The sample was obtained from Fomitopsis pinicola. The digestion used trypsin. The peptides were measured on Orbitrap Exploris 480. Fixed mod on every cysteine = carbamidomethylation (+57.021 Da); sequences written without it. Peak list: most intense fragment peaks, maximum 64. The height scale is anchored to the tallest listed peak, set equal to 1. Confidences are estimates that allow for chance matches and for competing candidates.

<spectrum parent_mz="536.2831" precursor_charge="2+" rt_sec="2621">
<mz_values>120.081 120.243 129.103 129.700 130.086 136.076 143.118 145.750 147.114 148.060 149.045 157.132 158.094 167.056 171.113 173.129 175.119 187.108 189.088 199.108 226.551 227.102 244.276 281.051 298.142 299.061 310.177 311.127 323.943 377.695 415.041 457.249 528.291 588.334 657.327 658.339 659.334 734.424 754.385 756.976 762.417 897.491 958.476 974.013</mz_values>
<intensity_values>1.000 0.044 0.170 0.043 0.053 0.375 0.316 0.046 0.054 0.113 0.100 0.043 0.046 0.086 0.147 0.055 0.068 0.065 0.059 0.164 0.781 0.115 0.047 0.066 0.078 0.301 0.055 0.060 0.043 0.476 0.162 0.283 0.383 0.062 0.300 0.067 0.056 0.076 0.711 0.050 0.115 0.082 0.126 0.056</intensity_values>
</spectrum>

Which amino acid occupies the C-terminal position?
Arginine, symbol R.

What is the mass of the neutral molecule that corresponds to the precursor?
(m/z − 1.00728) × 2 = 1070.552 Da.

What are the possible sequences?
- LGFPEAPNAR | 99%

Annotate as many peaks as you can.
ion	m/z
imm(F)	120.08
y7	754.39
y7^2+	377.70
y5	528.29
a2	143.12
y6	657.33
y4	457.25
internal PE-28	199.11
b2	171.11
y9	958.48
internal PE	227.10
internal PEA	298.14
y1	175.12
y1-17	158.09

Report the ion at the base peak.
m/z 120.081 is assigned as imm(F), that is, the immonium ion of phenylalanine.